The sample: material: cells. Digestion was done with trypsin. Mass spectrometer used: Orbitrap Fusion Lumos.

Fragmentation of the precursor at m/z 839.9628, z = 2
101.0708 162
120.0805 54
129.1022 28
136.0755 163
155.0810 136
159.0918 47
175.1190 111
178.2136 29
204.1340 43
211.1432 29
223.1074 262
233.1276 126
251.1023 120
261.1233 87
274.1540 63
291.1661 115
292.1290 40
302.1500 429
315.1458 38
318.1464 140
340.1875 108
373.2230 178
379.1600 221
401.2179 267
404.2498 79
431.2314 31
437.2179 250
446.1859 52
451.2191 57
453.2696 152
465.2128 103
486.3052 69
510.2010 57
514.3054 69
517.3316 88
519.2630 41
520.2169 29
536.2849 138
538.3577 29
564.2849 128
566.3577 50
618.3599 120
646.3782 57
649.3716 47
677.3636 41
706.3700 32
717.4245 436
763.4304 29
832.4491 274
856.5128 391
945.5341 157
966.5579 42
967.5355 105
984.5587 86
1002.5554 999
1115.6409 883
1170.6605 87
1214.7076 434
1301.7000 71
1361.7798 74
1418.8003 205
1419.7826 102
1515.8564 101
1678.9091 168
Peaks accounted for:
175.1190: y1
618.3599: y6
717.4245: y7
832.4491: y8
945.5341: y9
1002.5554: y10
1115.6409: y11
1214.7076: y12
1361.7798: y13
1418.8003: y14
1515.8564: y15
261.1233: b2
318.1464: b3
465.2128: b4
564.2849: b5
677.3636: b6
984.5587: y10-H2O
233.1276: a2
437.2179: a4
536.2849: a5
649.3716: a6
1678.9091: precursor
155.0810: int(PG)
302.1500: int(PGF)
401.2179: int(PGFV)
514.3054: int(PGFVL)
120.0805: immonium F
136.0755: immonium Y
Possible identities:
* YPGFVLGLDVGSSVIR (confidence 99%)
PTMs: none; Formula: C78H123N19O22; Calculated mass: 1677.9090 Da; Residues the ladder does not order: G11-I15